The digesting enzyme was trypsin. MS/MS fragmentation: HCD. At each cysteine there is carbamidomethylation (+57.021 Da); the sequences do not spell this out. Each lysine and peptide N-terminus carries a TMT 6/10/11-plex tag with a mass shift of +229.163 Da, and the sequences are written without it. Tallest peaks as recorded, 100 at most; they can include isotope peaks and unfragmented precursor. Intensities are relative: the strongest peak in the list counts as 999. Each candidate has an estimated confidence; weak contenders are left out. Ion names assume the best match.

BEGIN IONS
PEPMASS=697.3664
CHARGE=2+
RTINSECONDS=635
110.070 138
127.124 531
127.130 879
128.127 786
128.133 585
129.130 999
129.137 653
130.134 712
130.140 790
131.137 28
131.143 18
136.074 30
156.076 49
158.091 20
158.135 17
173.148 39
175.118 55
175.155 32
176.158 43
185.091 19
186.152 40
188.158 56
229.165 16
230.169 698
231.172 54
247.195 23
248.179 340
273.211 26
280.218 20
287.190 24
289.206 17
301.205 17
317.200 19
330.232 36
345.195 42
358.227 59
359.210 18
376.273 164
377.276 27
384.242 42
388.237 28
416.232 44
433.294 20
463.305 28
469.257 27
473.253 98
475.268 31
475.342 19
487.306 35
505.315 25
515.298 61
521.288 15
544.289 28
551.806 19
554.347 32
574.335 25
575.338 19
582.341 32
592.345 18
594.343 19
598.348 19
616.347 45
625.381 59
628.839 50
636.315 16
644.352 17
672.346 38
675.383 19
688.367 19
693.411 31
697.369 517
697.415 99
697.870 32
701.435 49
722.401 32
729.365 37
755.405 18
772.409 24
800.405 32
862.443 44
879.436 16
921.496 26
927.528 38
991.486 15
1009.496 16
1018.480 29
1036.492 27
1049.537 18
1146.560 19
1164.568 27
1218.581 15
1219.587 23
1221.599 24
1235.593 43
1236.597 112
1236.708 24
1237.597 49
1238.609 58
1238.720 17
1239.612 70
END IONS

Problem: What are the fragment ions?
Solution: y1 = 376.273, y2 = 463.305, y3 = 594.343, y5 = 722.401, y7 = 921.496, b1 = 287.190, b2 = 358.227, b3 = 473.253, b4 = 544.289, b5 = 672.346, b6 = 729.365, b7 = 800.405, b9 = 1018.480, a2 = 330.232, a5 = 644.352, a7 = 772.409, p-H2O++ = 688.367, whole tag = 230.169, reporter = 127.124, reporter = 127.130, reporter = 128.127, reporter = 128.133, reporter = 129.130, reporter = 129.137, reporter = 130.134, reporter = 130.140, reporter = 131.137, reporter = 131.143, whole tag M+1 = 231.172, y1 M+1 = 377.276

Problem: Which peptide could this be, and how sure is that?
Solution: GADAQGAMSK
Assignment confidence: 0.90

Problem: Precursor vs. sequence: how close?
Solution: Using the theoretical m/z of 697.3791, one obtains an error of -18.2 ppm.

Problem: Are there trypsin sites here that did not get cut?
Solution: None were missed.

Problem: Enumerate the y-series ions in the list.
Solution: y1, y2, y3, y5 and y7.